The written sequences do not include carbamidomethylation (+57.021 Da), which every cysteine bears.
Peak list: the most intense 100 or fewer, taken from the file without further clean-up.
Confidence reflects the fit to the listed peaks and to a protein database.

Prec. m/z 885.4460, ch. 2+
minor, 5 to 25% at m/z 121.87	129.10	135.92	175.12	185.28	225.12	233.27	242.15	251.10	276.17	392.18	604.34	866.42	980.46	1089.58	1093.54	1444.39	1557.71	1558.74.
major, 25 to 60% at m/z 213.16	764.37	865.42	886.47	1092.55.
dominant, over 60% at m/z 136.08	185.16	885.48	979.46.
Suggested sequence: LVYSSQLNTCGGTLTR
Confidence in the match: firm, 99%
PTMs: only the fixed ones | Chemical formula: C74H124N22O26S | Precursor error: -0.2 ppm | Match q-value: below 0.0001 | Neutral mass: 1768.877 Da | Residues whose order the peaks leave open: L1-V2, Y3-Q6, G11-L14
Fragment matches:
  136.08 immonium Y
  175.12 y1+
  185.16 a2+
  213.16 b2+
  242.15 internal QL
  251.10 internal YS
  276.17 y2+
  604.34 y6+
  764.37 y7+
  865.42 y8+
  866.42 y8+ iso1
  979.46 y9+
  1092.55 y10+

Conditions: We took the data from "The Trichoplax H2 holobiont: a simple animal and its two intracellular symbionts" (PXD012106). The sample originates from Trichoplax sp. H2. The sample: material: whole animals. The protein sample was treated with trypsin for digestion. The measurements used Q Exactive as the mass spectrometer and HCD for fragmentation.